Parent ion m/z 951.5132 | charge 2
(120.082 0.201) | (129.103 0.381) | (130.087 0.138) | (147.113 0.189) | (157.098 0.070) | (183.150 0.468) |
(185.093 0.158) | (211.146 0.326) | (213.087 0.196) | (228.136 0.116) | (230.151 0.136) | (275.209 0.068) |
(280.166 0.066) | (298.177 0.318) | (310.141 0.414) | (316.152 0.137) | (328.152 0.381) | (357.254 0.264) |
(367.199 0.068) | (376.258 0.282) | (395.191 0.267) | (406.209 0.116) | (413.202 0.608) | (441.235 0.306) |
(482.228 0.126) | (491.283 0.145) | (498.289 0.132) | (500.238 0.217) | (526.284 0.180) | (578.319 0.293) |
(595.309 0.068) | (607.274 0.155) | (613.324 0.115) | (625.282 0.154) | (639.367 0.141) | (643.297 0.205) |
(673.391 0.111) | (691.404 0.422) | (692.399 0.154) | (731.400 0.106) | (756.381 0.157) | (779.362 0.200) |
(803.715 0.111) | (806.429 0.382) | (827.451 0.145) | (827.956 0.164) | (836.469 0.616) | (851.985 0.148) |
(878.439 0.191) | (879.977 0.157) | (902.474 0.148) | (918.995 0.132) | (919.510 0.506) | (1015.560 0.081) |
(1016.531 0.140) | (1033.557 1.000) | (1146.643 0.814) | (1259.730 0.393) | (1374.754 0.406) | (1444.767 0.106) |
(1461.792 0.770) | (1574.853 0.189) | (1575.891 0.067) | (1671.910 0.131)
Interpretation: (ac)-TSPLSDLLNLDLSDTKK
ID confidence: 99%
PTMs: acetylation on the N-terminus
Monoisotopic mass: 1900.9993 Da
Precursor mass error: +6.6 ppm
Bonds covered: 16 of 16
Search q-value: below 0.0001
Neutral mass: 1901.012 Da
Residues whose order the peaks leave open: none
Interpreted peaks:
y1-H2O	129.103
y1-NH3	130.087
y1	147.113
internal SP-CO	157.098
internal PL-CO	183.150
internal SP	185.093
internal PL	211.146
b2-H2O	213.087
internal LN	228.136
internal TK	230.151
y2	275.209
internal SPL-H2O	280.166
internal SPL	298.177
b3-H2O	310.141
internal LSD	316.152
b3	328.152
y3	376.258
internal PLSD	413.202
b4	441.235
y4	491.283
y5	578.319
b6-H2O	625.282
b6	643.297
y6-H2O	673.391
y6	691.404
y13^2	731.400
b7	756.381
y7	806.429
y15-H2O^2	827.451
y15-NH3^2	827.956
y15^2	836.469
y16^2	879.977
y8-NH3	902.474
y8	919.510
y9-H2O	1015.560
y9-NH3	1016.531
y9	1033.557
y10	1146.643
y11	1259.730
y12	1374.754
y13-NH3	1444.767
y13	1461.792
y14	1574.853
y15	1671.910

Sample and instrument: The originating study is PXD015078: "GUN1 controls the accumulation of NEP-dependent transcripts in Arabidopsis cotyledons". organism=Arabidopsis thaliana. Proteins were proteolysed with trypsin. The mass spectrometer used for acquisition was Q Exactive.